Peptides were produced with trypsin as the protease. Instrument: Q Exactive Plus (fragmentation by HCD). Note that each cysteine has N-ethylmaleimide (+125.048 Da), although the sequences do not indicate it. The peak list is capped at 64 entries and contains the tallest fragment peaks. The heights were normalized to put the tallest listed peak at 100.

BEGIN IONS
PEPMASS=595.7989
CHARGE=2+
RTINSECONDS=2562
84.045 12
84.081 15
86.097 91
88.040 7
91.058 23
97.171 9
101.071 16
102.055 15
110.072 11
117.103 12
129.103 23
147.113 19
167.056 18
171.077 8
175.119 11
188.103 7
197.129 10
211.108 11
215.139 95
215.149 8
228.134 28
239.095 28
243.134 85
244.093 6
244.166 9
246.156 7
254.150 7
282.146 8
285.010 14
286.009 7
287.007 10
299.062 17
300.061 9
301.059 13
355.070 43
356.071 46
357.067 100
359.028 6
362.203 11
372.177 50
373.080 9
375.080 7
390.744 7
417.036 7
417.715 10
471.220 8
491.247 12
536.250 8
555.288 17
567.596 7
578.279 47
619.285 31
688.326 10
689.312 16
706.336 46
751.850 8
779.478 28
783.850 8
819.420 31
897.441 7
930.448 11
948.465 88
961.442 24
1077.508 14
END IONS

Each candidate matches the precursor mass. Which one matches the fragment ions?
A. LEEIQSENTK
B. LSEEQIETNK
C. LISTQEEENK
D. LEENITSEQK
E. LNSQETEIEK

The peptide is LEEIQSENTK (A).

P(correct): 99%
Matched peaks: a(2) at 215.139 | immonium L/I at 86.097 | y(8) at 948.465 | b(2) at 243.134 | b(3) at 372.177 | y(5) at 578.279 | y(6) at 706.336 | y(7) at 819.420 | y(1)-H2O at 129.103 | y(1) at 147.113 | immonium Q at 101.071 | y(6)-NH3 at 689.312 | immonium K-NH3 at 84.081 | immonium E at 102.055 | y(9) at 1077.508 | immonium E-H2O at 84.045 | y(4) at 491.247 | y(3) at 362.203 | y(8)-H2O at 930.448 | y(6)-H2O at 688.326 | internal-EN at 244.093